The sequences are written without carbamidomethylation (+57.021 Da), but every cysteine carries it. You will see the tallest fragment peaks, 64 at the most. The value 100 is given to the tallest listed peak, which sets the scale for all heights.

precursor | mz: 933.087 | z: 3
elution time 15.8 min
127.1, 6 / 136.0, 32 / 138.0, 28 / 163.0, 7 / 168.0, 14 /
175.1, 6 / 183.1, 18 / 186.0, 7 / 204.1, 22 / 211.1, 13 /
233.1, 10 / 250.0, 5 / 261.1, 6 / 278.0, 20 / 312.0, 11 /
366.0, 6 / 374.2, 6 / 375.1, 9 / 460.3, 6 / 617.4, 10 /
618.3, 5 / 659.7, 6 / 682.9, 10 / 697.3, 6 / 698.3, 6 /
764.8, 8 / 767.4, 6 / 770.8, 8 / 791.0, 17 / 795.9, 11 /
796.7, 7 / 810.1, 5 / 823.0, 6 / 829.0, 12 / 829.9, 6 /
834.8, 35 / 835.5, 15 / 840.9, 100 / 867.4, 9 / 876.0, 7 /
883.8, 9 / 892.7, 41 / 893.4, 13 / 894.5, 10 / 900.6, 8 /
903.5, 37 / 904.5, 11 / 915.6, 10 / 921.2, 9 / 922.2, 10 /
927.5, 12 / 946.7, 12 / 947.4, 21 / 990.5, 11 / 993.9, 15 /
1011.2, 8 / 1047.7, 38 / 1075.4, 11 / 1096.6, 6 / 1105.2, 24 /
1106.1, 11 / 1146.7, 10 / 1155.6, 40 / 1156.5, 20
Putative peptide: YNPLTDNSSPTQDHTDGSHLNEQAR, near certain, 99%
Modified residues: none | Matched intensity: 47% | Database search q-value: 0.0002 | Taxon: Drosophila melanogaster | Order not fixed by the main ion series: Y1-N2, P10-Q12, H14-G17, H19-L20, N21-E22, Q23-A24
Assigned peaks:
mz,ion
136.0,imm Y
175.1,y1+
250.0,a2+
261.1,b2-NH3+
278.0,b2+
374.2,y3+
375.1,b3+
460.3,a4+
617.4,y5+
659.7,b12++
682.9,y12++
770.8,y21+++
840.9,y23+++
867.4,y7+
903.5,y16++
922.2,b17++
927.5,parent-H2O+++
947.4,y17++
990.5,y18++
1047.7,y19++
1105.2,y20++
1146.7,y21-H2O++
1155.6,y21++

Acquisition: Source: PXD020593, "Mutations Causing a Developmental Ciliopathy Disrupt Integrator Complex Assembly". Species in the dataset: Drosophila melanogaster and Homo sapiens. The study identifies INTS13 germline variants in families with an oral-facial-digital ciliopathy and tests how they affect Integrator complex assembly. These runs are affinity pull-downs from nuclear extracts of S2 cells expressing tagged wild-type INTS13, the two patient-derived INTS13 variants, or INTS15, compared with control pull-downs, to identify co-purifying Integrator subunits. Sample details: strain: S2. Proteins were proteolysed with trypsin. Recorded on Orbitrap Fusion. Fragment m/z values are accurate only to about 0.5.